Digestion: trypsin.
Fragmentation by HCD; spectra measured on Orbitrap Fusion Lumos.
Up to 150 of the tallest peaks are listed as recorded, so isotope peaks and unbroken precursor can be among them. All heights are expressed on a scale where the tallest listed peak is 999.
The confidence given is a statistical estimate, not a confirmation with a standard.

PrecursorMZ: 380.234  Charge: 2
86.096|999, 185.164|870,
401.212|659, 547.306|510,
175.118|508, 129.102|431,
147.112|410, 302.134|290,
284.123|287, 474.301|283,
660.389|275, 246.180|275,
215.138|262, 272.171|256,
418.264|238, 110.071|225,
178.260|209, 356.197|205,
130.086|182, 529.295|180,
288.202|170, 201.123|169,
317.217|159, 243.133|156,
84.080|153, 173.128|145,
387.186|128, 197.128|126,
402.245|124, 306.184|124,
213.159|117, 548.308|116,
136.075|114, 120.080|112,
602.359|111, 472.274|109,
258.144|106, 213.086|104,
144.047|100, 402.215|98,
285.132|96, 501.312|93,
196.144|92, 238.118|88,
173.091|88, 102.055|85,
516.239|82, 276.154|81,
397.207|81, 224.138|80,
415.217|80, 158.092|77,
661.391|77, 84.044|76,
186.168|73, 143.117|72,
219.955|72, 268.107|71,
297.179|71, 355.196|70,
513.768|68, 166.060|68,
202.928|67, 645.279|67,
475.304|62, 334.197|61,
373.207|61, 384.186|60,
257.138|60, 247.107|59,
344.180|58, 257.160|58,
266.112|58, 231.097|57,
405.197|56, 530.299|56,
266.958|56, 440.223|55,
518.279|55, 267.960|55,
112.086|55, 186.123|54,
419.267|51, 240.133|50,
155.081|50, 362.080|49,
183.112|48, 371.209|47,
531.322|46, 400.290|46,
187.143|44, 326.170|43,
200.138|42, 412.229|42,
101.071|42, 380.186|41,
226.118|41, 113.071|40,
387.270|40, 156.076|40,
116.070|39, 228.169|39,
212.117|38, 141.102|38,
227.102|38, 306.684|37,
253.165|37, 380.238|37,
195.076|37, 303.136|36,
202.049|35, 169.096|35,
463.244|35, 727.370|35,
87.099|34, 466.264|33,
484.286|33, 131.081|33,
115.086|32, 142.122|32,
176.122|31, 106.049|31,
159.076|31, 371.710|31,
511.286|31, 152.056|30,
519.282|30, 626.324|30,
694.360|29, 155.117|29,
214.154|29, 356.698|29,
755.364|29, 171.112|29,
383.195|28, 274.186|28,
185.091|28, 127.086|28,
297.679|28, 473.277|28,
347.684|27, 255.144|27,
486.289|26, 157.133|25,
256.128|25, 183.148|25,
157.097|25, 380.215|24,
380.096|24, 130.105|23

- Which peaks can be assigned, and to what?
  86.096 [L/I immonium] | 185.164 [a2] | 547.306 [y5] | 129.102 [y1-H2O] | 147.112 [y1] | 302.134 [int. ETA] | 284.123 [int. ETA-H2O] | 660.389 [y6] | 246.180 [y2] | 418.264 [y4] | 130.086 [y1-NH3] | 529.295 [y5-H2O] | 201.123 [y4-NH3++] | 317.217 [y3] | 84.080 [K-NH3 immonium] | 213.159 [b2] | 548.308 [y5 M+1] | 102.055 [E immonium] | 415.217 [int. IETA] | 661.391 [y6 M+1] | 84.044 [E-H2O immonium] | 186.168 [a2 M+1] | 344.180 [int. IET] | 530.299 [y5-H2O M+1] | 419.267 [y4 M+1] | 326.170 [int. IET-H2O] | 228.169 [y2-H2O] | 303.136 [int. ETA M+1] | 87.099 [L/I immonium M+1] | 130.105 [y1-H2O M+1]

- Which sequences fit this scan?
  VIETAVK (prob. 99%)

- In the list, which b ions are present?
  b2.

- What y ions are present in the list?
  y1, y2, y3, y4, y5 and y6.